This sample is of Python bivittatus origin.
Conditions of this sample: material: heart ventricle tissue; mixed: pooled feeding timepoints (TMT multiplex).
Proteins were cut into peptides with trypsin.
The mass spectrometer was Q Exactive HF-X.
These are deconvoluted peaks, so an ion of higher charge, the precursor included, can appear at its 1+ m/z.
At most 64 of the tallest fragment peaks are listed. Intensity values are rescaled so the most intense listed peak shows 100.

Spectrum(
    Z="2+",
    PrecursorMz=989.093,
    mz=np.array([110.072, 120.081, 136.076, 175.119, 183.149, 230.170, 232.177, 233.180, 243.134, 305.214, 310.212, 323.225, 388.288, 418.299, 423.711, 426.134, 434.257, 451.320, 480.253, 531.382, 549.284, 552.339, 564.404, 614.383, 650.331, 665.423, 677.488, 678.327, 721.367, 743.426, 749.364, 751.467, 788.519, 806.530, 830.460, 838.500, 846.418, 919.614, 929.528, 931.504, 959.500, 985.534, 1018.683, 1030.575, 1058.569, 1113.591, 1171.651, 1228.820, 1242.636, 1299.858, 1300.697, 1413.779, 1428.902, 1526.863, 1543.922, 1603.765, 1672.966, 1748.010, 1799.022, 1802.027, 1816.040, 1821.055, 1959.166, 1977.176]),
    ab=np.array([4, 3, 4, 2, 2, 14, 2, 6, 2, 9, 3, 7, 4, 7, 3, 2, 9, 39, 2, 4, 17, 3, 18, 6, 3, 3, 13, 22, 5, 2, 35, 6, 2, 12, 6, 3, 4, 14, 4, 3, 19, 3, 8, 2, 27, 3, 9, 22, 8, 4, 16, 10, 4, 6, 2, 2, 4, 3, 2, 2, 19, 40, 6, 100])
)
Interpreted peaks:
parent	1977.176
y1	451.320
b4	749.364
b7	1058.569
y8	1228.820
b3	678.327
b6	959.500
y2	564.404
b2	549.284
b9	1300.697
y5	919.614
y3	677.488
y4	806.530
b10	1413.779
b8	1171.651
b1	434.257
tag ion	305.214
y6	1018.683
b11	1526.863
a4	721.367
y9	1299.858
b5	846.418
y10	1428.902
a3	650.331
a6	931.504
PIVLE internal	552.339
PIV internal	310.212
PIVLEL internal	665.423
y11	1543.922
y4-18	788.519
a7	1030.575
LE internal	243.134
Putative IDs:
#1 [+304.2071]-EDEAPIVLELLK[+304.2071] (confident)
Modifications: a TMTpro tag on the N-terminus and a TMTpro tag on K12 | Formula: C78[13C]14H155N15[15N]4O27 | Calculated monoisotopic mass: 1976.1691 Da | Explained intensity: 71% | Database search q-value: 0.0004 | Observed mass: 1976.171 Da | Order not fixed by the main ion series: none